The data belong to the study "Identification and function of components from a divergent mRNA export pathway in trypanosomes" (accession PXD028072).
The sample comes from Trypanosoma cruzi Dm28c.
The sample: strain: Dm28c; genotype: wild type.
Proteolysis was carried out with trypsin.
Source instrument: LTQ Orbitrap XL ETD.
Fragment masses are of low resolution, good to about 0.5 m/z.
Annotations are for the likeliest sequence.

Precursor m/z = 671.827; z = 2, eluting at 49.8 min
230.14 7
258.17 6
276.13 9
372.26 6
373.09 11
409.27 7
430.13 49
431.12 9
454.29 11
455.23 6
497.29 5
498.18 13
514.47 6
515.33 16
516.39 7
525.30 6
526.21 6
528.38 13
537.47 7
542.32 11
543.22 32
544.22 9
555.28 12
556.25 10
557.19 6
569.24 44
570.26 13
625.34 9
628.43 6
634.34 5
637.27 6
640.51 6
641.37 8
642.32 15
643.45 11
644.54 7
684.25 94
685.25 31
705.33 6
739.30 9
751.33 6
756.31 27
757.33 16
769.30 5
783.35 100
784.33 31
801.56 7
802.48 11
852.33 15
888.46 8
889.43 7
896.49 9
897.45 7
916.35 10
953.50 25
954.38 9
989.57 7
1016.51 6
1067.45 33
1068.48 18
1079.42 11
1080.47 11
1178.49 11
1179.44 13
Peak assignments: 783.35 (y6+), 684.25 (y5+), 430.13 (b4-NH3+), 569.24 (y4+), 1067.45 (y9+), 543.22 (b5-NH3+), 685.25 (y5+ M+1), 784.33 (y6+ M+1), 756.31 (b7-H2O+), 953.50 (y8+), 1068.48 (y9+ M+1), 642.32 (b6-NH3+), 570.26 (y4+ M+1), 1179.44 (b10-NH3+), 542.32 (b5-H2O+), 1079.42 (b9-H2O+), 373.09 (b3-NH3+), 1178.49 (b10-H2O+), 916.35 (b8-H2O+), 954.38 (y8+ M+1), 431.12 (b4-NH3+ M+1), 544.22 (b5-NH3+ M+1), 896.49 (y7+), 276.13 (b2+), 641.37 (b6-H2O+), 409.27 (y3+), 372.26 (b3-H2O+), 525.30 (y9-H2O++), 258.17 (b2-H2O+)
Best match: QFNGLVDC(+57.02)YVK
Probability: 0.99
PTMs: carbamidomethylation on C8; Elemental formula: C60H91N15O18S; Theoretical neutral mass: 1341.6387 Da; Intensity explained: 69%; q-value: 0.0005; Source protein: ADP/ATP translocase (TCDM_00508, V5BWX9); Observed mass: 1341.639 Da; Residues the ladder does not order: Q1-F2, Y9-K11